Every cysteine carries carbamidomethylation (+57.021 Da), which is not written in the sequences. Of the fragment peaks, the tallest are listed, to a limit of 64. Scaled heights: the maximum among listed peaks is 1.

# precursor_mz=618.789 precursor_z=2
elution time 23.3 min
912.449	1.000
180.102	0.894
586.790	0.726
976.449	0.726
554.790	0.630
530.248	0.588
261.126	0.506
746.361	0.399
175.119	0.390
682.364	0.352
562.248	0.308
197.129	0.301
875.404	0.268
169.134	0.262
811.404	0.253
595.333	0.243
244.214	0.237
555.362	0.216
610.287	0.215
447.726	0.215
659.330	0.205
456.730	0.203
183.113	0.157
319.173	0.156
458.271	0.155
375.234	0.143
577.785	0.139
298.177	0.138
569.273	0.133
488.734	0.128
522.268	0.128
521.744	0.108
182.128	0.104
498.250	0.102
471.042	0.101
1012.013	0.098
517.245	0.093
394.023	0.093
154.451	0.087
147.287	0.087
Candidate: LM[+15.9949]TESHM[+15.9949]SLR
Estimated confidence: very strong
PTMs: oxidation on M2 and oxidation on M7
Theoretical neutral mass: 1235.5638 Da
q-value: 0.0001
Organism: Entamoeba histolytica
Observed mass: 1235.563 Da
Stretches of unproven order: S8-L9
Fragment ions: 175.12 [y(1)]; 375.23 [y(3)]; 522.27 [y(4)]; 659.33 [y(5)]; 746.36 [y(6)]; 875.40 [y(7)]; 976.45 [y(8)]; 488.73 [y(8)²⁺]; 562.25 [y(9)²⁺]; 261.13 [b(2)]; 458.27 [y(4)-CH4SO]; 595.33 [y(5)-CH4SO]; 682.36 [y(6)-CH4SO]; 811.40 [y(7)-CH4SO]; 912.45 [y(8)-CH4SO]; 456.73 [y(8)-CH4SO²⁺]; 530.25 [y(9)-CH4SO²⁺]; 197.13 [b(2)-CH4SO]; 298.18 [b(3)-CH4SO]; 586.79 [p-CH4SO²⁺]

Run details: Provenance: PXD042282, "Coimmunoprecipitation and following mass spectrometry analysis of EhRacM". Species of origin: Entamoeba histolytica HM-1:IMSS. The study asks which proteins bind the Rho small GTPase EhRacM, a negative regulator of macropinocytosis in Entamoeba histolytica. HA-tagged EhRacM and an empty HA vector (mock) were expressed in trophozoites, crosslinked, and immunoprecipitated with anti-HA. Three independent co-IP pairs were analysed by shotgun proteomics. The sample: strain: HM-1:IMSS; material: trophozoites; genotype: empty vector (pEhEx-HA mock); treatment: DSP crosslinking; medium: BIS medium; extract: anti-HA co-immunoprecipitation eluate. Protein cleavage by trypsin. Instrument | Orbitrap Fusion Lumos.